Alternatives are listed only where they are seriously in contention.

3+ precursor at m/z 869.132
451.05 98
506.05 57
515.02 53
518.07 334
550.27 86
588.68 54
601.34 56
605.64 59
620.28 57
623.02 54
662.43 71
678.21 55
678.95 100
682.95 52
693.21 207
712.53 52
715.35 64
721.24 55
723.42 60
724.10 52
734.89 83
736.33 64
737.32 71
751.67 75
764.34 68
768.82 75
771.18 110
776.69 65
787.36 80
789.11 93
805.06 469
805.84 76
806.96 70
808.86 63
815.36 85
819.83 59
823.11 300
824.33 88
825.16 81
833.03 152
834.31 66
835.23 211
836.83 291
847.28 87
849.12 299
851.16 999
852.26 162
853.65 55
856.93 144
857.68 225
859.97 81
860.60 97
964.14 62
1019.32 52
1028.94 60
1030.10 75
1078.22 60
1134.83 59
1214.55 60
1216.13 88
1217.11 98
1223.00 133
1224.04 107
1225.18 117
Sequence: [TMTpro]-NSVQTPVENSTNSQHQVK[TMTpro]
How sure: 90%
Mods: a TMTpro tag on the N-terminus and a TMTpro tag on K18; Elemental formula: C97[13C]14H183N29[15N]4O38; Calculated monoisotopic mass: 2604.3753 Da; Explained intensity: 7%; Bond coverage: 3 of 17; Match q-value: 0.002; Organism: Homo sapiens; Residues whose order the peaks leave open: N1-Q14, H15-Q16
Peak annotations: 550.27 (y2+) | 815.36 (y4+) | 823.11 (b13-H2O++) | 1078.22 (b17++)

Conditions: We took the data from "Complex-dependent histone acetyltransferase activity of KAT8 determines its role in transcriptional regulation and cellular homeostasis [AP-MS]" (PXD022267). The sample was prepared from Homo sapiens. Sample details: strain: THP-1; material: cells, anti-FLAG immunoprecipitate; treatment: anti-FLAG pull-down; mixed bait: parental, FLAG-KANSL2, FLAG-KANSL3, FLAG-KAT8. Digestion: trypsin. Instrument: Orbitrap Fusion Lumos; fragmentation: CID. Fragment tolerance: 0.5 m/z.